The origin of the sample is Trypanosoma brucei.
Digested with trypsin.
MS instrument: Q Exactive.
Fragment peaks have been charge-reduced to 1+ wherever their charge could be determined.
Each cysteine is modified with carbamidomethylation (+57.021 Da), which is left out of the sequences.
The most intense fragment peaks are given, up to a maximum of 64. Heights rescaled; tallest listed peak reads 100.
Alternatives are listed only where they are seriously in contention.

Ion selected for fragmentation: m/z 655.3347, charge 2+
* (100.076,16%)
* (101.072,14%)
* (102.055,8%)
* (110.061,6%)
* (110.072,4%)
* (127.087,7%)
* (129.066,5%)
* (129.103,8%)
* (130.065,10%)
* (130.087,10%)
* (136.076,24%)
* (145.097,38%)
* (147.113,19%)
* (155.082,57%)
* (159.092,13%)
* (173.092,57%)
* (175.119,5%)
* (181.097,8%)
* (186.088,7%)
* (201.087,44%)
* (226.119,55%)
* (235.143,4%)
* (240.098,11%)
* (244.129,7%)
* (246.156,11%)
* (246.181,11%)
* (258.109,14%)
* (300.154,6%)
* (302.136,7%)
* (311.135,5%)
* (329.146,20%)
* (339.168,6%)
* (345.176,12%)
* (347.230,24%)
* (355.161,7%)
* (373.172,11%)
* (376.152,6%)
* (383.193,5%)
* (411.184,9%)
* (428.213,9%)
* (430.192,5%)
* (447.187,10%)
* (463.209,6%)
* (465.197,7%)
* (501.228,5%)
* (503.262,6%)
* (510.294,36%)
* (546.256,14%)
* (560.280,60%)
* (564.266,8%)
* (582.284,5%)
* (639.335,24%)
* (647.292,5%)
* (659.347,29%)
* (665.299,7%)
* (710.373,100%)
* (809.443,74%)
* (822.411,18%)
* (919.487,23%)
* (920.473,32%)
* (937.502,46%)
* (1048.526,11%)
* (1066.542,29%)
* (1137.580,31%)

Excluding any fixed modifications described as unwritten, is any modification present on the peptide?
No, none to report.

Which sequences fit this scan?
- ATAEQVAEYTVK - 99%

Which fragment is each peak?
147.113 (y1), 246.181 (y2), 347.230 (y3), 510.294 (y4), 639.335 (y5), 710.373 (y6), 809.443 (y7), 937.502 (y8), 1066.542 (y9), 1137.580 (y10), 173.092 (b2), 244.129 (b3), 373.172 (b4), 501.228 (b5), 129.103 (y1-H2O), 130.087 (y1-NH3), 919.487 (y8-H2O), 920.473 (y8-NH3), 1048.526 (y9-H2O), 155.082 (b2-H2O), 226.119 (b3-H2O), 355.161 (b4-H2O), 582.284 (b6-H2O), 145.097 (a2), 345.176 (a4), 201.087 (int. AE), 240.098 (int. EQ-H2O), 258.109 (int. EQ), 300.154 (int. VAE), 302.136 (int. TAE), 311.135 (int. AEQ-H2O), 329.146 (int. AEQ), 428.213 (int. AEQV), 430.192 (int. TAEQ), 465.197 (int. AEYT), 101.072 (Imm-Q), 102.055 (Imm-E), 136.076 (Imm-Y)

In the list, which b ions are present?
b2, b3, b4 and b5.